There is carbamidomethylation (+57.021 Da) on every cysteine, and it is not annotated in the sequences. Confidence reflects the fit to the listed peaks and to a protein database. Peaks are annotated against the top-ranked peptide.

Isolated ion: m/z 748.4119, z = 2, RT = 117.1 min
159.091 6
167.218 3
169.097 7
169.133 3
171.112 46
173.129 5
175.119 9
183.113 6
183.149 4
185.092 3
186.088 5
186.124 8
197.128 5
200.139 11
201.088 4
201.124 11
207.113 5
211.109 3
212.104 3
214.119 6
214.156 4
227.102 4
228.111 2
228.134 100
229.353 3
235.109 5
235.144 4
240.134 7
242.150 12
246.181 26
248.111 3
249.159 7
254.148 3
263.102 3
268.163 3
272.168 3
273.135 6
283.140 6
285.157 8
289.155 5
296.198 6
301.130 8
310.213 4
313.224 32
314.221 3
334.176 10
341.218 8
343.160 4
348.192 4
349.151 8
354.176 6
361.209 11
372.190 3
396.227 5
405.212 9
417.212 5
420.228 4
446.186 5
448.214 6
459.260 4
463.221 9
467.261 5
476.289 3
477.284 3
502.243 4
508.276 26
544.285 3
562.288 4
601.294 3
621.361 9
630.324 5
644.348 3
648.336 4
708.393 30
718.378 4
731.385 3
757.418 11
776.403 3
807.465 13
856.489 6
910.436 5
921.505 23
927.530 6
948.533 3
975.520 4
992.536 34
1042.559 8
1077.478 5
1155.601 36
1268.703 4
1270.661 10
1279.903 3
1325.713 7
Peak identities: b2 (171.112), internal SI-CO (173.129), internal SI-H2O (183.113), internal AN (186.088), internal NV-CO (186.124), a3 (200.139), internal SI (201.124), internal YA-CO (207.113), internal NV (214.119), b3 (228.134), internal YA (235.109), internal AGL (242.150), y2 (246.181), internal FD (263.102), internal ANV (285.157), a4 (313.224), internal GLY (334.176), b4 (341.218), internal LYA (348.192), internal YAN (349.151), y3 (361.209), internal ANVS (372.190), internal AGLY (405.212), internal SIFD (463.221), y4 (508.276), y5 (621.361), y6 (708.393), y7 (807.465), y8 (921.505), y9-NH3 (975.520), y9 (992.536), y10 (1155.601), y11 (1268.703), y12 (1325.713)
Peptide: VAGLYANVSIFDVK 99%
Molecular formula: C70H110N16O20; Theoretical neutral mass: 1494.8082 Da; Intensity explained: 67%; Bond coverage: 11 of 13
Likely also present: NIDLDAVEAAITPR (2+), giving y1 (175.119), b3 (343.160), y7 (757.418), y8 (856.489), y9 (927.530), y10 (1042.559), y12 (1270.661)

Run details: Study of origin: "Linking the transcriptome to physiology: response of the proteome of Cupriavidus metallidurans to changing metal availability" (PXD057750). The sample is from Cupriavidus metallidurans CH34. Recorded for this sample: medium: Tris-buffered mineral salt medium with sodium gluconate. Enzymatic digestion was performed using trypsin. Spectra were acquired by HCD fragmentation; the instrument was Orbitrap Exploris 480.